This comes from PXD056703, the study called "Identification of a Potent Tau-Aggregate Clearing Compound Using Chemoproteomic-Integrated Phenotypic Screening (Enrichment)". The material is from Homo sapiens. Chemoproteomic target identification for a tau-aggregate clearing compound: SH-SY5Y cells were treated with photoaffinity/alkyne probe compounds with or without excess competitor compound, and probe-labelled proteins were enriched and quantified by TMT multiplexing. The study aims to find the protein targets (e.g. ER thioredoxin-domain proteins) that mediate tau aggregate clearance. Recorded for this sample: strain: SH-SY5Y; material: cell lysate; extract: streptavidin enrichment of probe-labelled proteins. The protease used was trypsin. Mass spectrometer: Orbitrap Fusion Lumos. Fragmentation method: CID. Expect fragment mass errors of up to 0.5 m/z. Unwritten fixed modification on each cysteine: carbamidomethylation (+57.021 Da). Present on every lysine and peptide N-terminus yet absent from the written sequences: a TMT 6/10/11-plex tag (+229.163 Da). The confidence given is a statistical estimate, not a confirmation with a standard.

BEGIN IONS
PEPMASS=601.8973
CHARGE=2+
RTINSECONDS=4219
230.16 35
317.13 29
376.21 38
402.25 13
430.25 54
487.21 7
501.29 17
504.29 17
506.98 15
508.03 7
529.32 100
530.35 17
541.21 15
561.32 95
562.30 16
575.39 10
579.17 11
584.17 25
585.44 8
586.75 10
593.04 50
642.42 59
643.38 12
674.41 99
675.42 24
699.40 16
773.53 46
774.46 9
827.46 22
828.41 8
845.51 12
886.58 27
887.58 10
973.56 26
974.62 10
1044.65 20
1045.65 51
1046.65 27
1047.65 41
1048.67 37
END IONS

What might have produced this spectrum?
SLVLGQK
Certainty: 99%

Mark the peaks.
b1+	317.13
y1+	376.21
a2+	402.25
b2+	430.25
y2-NH3+	487.21
a3+	501.29
y2+	504.29
b3+	529.32
b3+ iso1	530.35
y3+	561.32
y3+ iso1	562.30
precursor-H2O++	593.04
b4+	642.42
b4+ iso1	643.38
y4+	674.41
y4+ iso1	675.42
b5+	699.40
y5+	773.53
y5+ iso1	774.46
b6+	827.46
b6+ iso1	828.41
y6+	886.58
y6+ iso1	887.58

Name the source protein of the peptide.
Core histone macro-H2A.2 (MACROH2A2, Q9P0M6), residues 190 to 196.